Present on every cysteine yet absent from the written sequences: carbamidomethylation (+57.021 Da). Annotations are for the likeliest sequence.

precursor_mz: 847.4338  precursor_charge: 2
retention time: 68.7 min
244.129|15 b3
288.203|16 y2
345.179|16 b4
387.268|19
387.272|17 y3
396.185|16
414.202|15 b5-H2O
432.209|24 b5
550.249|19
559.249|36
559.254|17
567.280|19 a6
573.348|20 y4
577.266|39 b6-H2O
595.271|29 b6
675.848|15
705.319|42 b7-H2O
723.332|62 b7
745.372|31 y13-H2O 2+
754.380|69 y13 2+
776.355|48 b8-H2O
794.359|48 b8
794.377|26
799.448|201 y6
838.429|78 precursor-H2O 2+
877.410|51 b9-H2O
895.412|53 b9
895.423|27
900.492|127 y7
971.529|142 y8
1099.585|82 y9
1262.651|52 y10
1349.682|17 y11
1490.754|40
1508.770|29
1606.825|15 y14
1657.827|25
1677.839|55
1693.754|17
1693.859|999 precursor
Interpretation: SVGTSYQATPEWVLR
How sure: firm, 99%
Modifications: none
Elemental formula: C76H116N20O24
Precursor error: +3.5 ppm
Backbone bonds with an ion: 12 of 14
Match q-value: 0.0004
Precursor neutral mass: 1692.853 Da

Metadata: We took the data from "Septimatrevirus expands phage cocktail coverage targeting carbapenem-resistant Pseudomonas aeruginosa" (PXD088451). Protease: trypsin. The mass spectrometer used for acquisition was timsTOF HT.